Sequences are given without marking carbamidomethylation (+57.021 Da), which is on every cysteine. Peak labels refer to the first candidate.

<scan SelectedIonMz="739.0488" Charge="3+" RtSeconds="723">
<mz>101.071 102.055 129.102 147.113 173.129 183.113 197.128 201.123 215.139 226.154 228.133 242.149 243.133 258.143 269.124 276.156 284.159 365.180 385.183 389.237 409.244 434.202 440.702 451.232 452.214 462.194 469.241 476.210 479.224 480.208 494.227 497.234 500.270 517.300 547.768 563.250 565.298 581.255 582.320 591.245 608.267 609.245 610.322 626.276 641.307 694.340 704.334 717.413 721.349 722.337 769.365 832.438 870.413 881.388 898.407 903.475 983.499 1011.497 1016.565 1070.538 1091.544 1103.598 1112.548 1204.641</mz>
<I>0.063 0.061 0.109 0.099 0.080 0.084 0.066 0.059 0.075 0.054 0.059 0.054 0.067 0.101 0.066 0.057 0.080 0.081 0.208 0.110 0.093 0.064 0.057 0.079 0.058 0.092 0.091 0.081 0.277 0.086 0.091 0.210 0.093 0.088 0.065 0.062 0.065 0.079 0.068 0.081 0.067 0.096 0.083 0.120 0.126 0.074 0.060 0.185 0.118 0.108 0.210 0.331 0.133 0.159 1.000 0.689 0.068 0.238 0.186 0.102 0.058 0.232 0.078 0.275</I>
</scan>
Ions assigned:
101.071: imm(Q)
102.055: imm(E)
129.102: y1-H2O
147.113: y1
173.129: internal SL-CO
183.113: internal SL-H2O
197.128: internal IT-H2O
201.123: internal SL
215.139: internal IT
226.154: internal PK
242.149: internal LQ
243.133: internal EI
258.143: y2-H2O
276.156: y2
385.183: b7^2
389.237: y3
440.702: b8-H2O^2
500.270: y4-NH3
517.300: y4
547.768: b10-H2O^2
641.307: b6
717.413: y6
769.365: b7
832.438: y7
870.413: a8
881.388: b8-NH3
898.407: b8
903.475: y8
983.499: a9
1011.497: b9
1016.565: y9
1103.598: y10
1112.548: b10
1204.641: y11
Putative peptide: CPKPSAQEITSLADSLQLEK, confident
PTMs: only the fixed ones
Molecular formula: C94H159N25O34S
Theoretical neutral mass: 2214.1202 Da
Precursor mass error: +2.0 ppm
Explained intensity: 67%
Order taken from the database: C1-A6, S15-L16

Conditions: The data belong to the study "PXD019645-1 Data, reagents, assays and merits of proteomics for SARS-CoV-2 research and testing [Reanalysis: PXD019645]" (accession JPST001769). The digest was prepared with trypsin. Mass spectrometer: Orbitrap Fusion Lumos.